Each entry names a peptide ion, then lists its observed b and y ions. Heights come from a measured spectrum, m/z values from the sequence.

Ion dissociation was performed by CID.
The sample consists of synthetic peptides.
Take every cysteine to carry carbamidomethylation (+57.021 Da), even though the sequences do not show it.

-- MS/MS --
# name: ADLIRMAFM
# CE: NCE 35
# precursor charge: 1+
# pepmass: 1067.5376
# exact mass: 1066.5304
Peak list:
1) mz 996.501 abund 1 y8
2) mz 918.487 abund 8 b8
3) mz 881.474 abund 100 y7
4) mz 771.418 abund 2 b7
5) mz 768.390 abund 2 y6
6) mz 700.381 abund 1 b6
7) mz 655.305 abund 2 y5
8) mz 569.341 abund 6 b5
9) mz 499.204 abund 1 y4
10) mz 413.239 abund 1 b4
11) mz 368.164 abund 1 y3
12) mz 300.155 abund 1 b3

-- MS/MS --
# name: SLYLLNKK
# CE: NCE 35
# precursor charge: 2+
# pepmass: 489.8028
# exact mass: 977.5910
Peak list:
1) mz 891.566 abund 1 y7
2) mz 832.493 abund 1 b7
3) mz 778.482 abund 100 y6
4) mz 704.398 abund 1 b6
5) mz 615.419 abund 47 y5
6) mz 590.355 abund 3 b5
7) mz 502.335 abund 33 y4
8) mz 477.271 abund 8 b4
9) mz 446.287 abund 11 y7(2+)
10) mz 416.750 abund 1 b7(2+)
11) mz 389.745 abund 93 y6(2+)
12) mz 389.251 abund 10 y3
13) mz 364.187 abund 23 b3
14) mz 308.213 abund 1 y5(2+)
15) mz 275.208 abund 2 y2
16) mz 251.671 abund 1 y4(2+)
17) mz 201.123 abund 17 b2
18) mz 147.113 abund 2 y1

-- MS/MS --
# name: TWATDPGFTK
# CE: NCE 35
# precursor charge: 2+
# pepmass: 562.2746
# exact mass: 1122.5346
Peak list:
1) mz 1022.494 abund 1 y9
2) mz 977.436 abund 4 b9
3) mz 876.389 abund 1 b8
4) mz 836.415 abund 100 y8
5) mz 765.378 abund 20 y7
6) mz 729.320 abund 2 b7
7) mz 672.299 abund 1 b6
8) mz 664.330 abund 8 y6
9) mz 575.246 abund 26 b5
10) mz 549.303 abund 41 y5
11) mz 511.751 abund 11 y9(2+)
12) mz 460.219 abund 7 b4
13) mz 452.250 abund 2 y4
14) mz 418.711 abund 2 y8(2+)
15) mz 395.229 abund 1 y3
16) mz 383.193 abund 2 y7(2+)
17) mz 359.171 abund 13 b3
18) mz 288.134 abund 59 b2
19) mz 275.155 abund 1 y5(2+)

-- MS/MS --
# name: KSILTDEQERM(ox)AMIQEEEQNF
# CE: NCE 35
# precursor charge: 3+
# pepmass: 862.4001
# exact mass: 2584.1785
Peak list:
1) mz 1798.773 abund 1 y14
2) mz 1662.819 abund 1 b14
3) mz 1549.735 abund 1 b13
4) mz 1541.672 abund 1 y12
5) mz 1418.694 abund 1 b12
6) mz 1385.571 abund 1 y11
7) mz 1347.657 abund 1 b11
8) mz 1238.536 abund 1 y10
9) mz 1229.049 abund 3 y20(2+)
10) mz 1210.557 abund 37 b20(2+)
11) mz 1200.622 abund 1 b10
12) mz 1185.533 abund 3 y19(2+)
13) mz 1167.499 abund 1 y9
14) mz 1153.536 abund 100 b19(2+)
15) mz 1128.991 abund 2 y18(2+)
16) mz 1089.506 abund 76 b18(2+)
17) mz 1072.449 abund 3 y17(2+)
18) mz 1044.521 abund 2 b9
19) mz 1036.458 abund 6 y8
20) mz 1024.985 abund 70 b17(2+)
21) mz 964.412 abund 2 y15(2+)
22) mz 960.464 abund 61 b16(2+)
23) mz 923.374 abund 14 y7
24) mz 915.478 abund 2 b8
25) mz 895.942 abund 82 b15(2+)
26) mz 835.861 abund 6 y13(2+)
27) mz 831.913 abund 84 b14(2+)
28) mz 795.316 abund 12 y6
29) mz 787.420 abund 4 b7
30) mz 775.371 abund 41 b13(2+)
31) mz 771.340 abund 6 y12(2+)
32) mz 709.851 abund 1 b12(2+)
33) mz 674.332 abund 2 b11(2+)
34) mz 666.273 abund 13 y5
35) mz 658.377 abund 3 b6
36) mz 600.815 abund 5 b10(2+)
37) mz 543.350 abund 2 b5
38) mz 537.230 abund 3 y4
39) mz 522.764 abund 1 b9(2+)
40) mz 458.243 abund 1 b8(2+)
41) mz 442.302 abund 1 b4
42) mz 408.188 abund 5 y3
43) mz 394.213 abund 1 b7(2+)
44) mz 329.218 abund 1 b3
45) mz 280.129 abund 6 y2

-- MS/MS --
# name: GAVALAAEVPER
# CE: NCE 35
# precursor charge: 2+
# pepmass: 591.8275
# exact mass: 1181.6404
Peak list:
1) mz 1054.589 abund 1 y10
2) mz 1008.536 abund 3 b11
3) mz 955.521 abund 6 y9
4) mz 884.484 abund 12 y8
5) mz 879.493 abund 2 b10
6) mz 782.441 abund 100 b9
7) mz 771.400 abund 36 y7
8) mz 700.362 abund 49 y6
9) mz 683.372 abund 39 b8
10) mz 629.325 abund 39 y5
11) mz 563.317 abund 14 y11(2+)
12) mz 554.330 abund 35 b7
13) mz 527.798 abund 6 y10(2+)
14) mz 500.283 abund 45 y4
15) mz 483.293 abund 35 b6
16) mz 478.264 abund 6 y9(2+)
17) mz 412.255 abund 19 b5
18) mz 401.214 abund 96 y3
19) mz 386.203 abund 1 y7(2+)
20) mz 304.162 abund 2 y2
21) mz 299.171 abund 8 b4
22) mz 228.134 abund 2 b3
23) mz 175.119 abund 3 y1

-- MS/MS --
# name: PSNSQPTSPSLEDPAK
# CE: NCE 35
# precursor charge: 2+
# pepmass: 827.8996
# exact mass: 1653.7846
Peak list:
1) mz 1557.739 abund 1 y15
2) mz 1508.686 abund 1 b15
3) mz 1470.707 abund 1 y14
4) mz 1437.649 abund 1 b14
5) mz 1356.664 abund 3 y13
6) mz 1340.596 abund 14 b13
7) mz 1269.632 abund 2 y12
8) mz 1225.570 abund 3 b12
9) mz 1141.573 abund 100 y11
10) mz 1096.527 abund 1 b11
11) mz 1044.521 abund 3 y10
12) mz 983.443 abund 1 b10
13) mz 943.473 abund 8 y9
14) mz 896.411 abund 1 b9
15) mz 856.441 abund 19 y8
16) mz 799.358 abund 4 b8
17) mz 779.373 abund 1 y15(2+)
18) mz 759.388 abund 1 y7
19) mz 735.857 abund 1 y14(2+)
20) mz 712.326 abund 2 b7
21) mz 678.836 abund 1 y13(2+)
22) mz 672.356 abund 1 y6
23) mz 635.320 abund 1 y12(2+)
24) mz 611.278 abund 1 b6
25) mz 571.290 abund 1 y11(2+)
26) mz 559.272 abund 2 y5
27) mz 514.226 abund 16 b5
28) mz 472.240 abund 1 y9(2+)
29) mz 430.230 abund 3 y4
30) mz 386.167 abund 3 b4
31) mz 315.203 abund 7 y3
32) mz 299.135 abund 3 b3

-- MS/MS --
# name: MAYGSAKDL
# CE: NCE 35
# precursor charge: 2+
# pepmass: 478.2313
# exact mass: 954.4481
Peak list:
1) mz 824.415 abund 35 y8
2) mz 824.361 abund 35 b8
3) mz 753.378 abund 100 y7
4) mz 709.334 abund 16 b7
5) mz 590.314 abund 49 y6
6) mz 581.239 abund 5 b6
7) mz 533.293 abund 12 y5
8) mz 510.202 abund 3 b5
9) mz 446.261 abund 10 y4
10) mz 423.170 abund 7 b4
11) mz 412.711 abund 15 y8(2+)
12) mz 412.684 abund 15 b8(2+)
13) mz 377.193 abund 27 y7(2+)
14) mz 375.224 abund 5 y3
15) mz 366.148 abund 19 b3
16) mz 355.171 abund 1 b7(2+)
17) mz 267.150 abund 1 y5(2+)
18) mz 247.129 abund 12 y2
19) mz 203.085 abund 34 b2

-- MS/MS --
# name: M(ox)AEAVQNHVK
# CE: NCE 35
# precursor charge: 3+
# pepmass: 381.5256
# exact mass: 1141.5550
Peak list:
1) mz 897.388 abund 1 b8
2) mz 795.447 abund 1 y7
3) mz 760.329 abund 1 b7
4) mz 724.410 abund 1 y6
5) mz 646.286 abund 1 b6
6) mz 625.342 abund 15 y5
7) mz 518.228 abund 9 b5
8) mz 498.732 abund 92 b9(2+)
9) mz 498.267 abund 92 y9(2+)
10) mz 497.283 abund 21 y4
11) mz 462.749 abund 100 y8(2+)
12) mz 449.198 abund 8 b8(2+)
13) mz 419.159 abund 12 b4
14) mz 398.227 abund 35 y7(2+)
15) mz 383.240 abund 1 y3
16) mz 362.709 abund 26 y6(2+)
17) mz 348.122 abund 12 b3
18) mz 313.174 abund 36 y5(2+)
19) mz 249.145 abund 8 y4(2+)
20) mz 246.181 abund 11 y2
21) mz 219.080 abund 16 b2
22) mz 192.124 abund 2 y3(2+)
23) mz 147.113 abund 6 y1